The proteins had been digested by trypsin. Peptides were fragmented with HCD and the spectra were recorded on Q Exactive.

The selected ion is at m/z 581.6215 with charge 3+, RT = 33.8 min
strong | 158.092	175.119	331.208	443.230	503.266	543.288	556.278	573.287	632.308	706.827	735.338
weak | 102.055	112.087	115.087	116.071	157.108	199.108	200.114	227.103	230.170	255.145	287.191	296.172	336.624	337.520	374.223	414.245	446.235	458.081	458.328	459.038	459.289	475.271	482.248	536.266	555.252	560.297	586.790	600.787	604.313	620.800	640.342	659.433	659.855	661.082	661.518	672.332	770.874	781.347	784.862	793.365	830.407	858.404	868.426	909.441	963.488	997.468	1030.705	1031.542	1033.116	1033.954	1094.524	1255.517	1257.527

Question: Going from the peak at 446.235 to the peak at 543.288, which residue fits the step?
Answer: Observed 97.053, residue mass 97.053, matched to proline (P).

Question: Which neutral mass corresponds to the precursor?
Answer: The value is 1741.843 Da, the product of (m/z − 1.00728) and 3.

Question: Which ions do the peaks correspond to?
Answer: 102.055 is imm. E; 112.087 is imm. R-NH3; 157.108 is y1-H2O; 158.092 is y1-NH3; 175.119 is y1; 199.108 is int EP-CO; 227.103 is int EP; 230.170 is tag ion; 287.191 is b1; 331.208 is y3; 374.223 is b2; 443.230 is y8^2+; 446.235 is y4; 475.271 is a3; 503.266 is b3; 536.266 is b8^2+; 543.288 is y5; 556.278 is y10^2+; 600.787 is b9^2+; 604.313 is a4; 620.800 is y11^2+; 632.308 is b4; 672.332 is y6; 706.827 is b11^2+; 735.338 is b12^2+; 830.407 is a6; 858.404 is b6; 868.426 is y8-NH3; 997.468 is y9-NH3; 1094.524 is y10-NH3

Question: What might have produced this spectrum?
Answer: [TMT6plex]-GSEEPEGREPDGVR
How sure: 0.99

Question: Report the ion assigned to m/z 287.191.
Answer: m/z 287.191 is b1: the first residue (G), charge 1+.